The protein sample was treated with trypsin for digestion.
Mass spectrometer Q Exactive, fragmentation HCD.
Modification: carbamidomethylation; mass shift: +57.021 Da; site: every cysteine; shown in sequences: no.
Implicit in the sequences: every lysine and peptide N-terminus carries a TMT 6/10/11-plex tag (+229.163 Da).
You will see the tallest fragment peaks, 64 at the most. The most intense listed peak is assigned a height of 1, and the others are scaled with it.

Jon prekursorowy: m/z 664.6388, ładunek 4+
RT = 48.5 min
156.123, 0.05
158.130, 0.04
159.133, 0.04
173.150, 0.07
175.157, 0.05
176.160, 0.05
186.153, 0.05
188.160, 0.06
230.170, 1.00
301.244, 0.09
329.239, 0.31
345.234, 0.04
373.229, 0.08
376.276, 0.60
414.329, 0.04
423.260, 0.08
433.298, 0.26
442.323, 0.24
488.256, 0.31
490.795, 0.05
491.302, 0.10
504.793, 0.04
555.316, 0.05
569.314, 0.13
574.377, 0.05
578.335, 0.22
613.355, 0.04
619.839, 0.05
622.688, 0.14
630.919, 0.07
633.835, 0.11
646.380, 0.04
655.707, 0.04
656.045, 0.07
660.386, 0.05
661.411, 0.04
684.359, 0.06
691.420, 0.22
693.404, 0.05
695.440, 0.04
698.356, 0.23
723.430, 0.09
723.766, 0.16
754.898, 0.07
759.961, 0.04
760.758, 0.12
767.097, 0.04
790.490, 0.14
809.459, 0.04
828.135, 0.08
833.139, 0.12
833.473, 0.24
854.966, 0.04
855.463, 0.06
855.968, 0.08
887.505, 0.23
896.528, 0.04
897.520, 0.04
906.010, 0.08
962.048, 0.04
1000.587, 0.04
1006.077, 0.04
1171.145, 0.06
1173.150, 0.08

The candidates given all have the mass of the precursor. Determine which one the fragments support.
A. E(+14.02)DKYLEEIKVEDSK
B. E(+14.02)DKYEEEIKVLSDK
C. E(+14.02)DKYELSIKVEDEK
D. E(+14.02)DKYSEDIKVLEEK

B fits best. The number of matched b and y ions is 10 for A, 23 for B, 10 for C and 8 for D.

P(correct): 90%
Peak assignments:
* 230.170 = tag ion
* 345.234 = a1
* 373.229 = b1
* 376.276 = y1
* 423.260 = b3++
* 488.256 = b2
* 491.302 = y2
* 504.793 = b4++
* 569.314 = b5++
* 574.377 = y6++
* 578.335 = y3
* 622.688 = b9+++
* 630.919 = y7++
* 633.835 = b6++
* 655.707 = b10+++
* 656.045 = b10+++ 13C
* 660.386 = parent-NH3++++
* 691.420 = y4
* 693.404 = b11+++
* 695.440 = y8++
* 698.356 = b7++
* 723.430 = y12+++
* 723.766 = y12+++ 13C
* 754.898 = b8++
* 759.961 = y9++
* 760.758 = b13+++
* 790.490 = y5
* 906.010 = y11++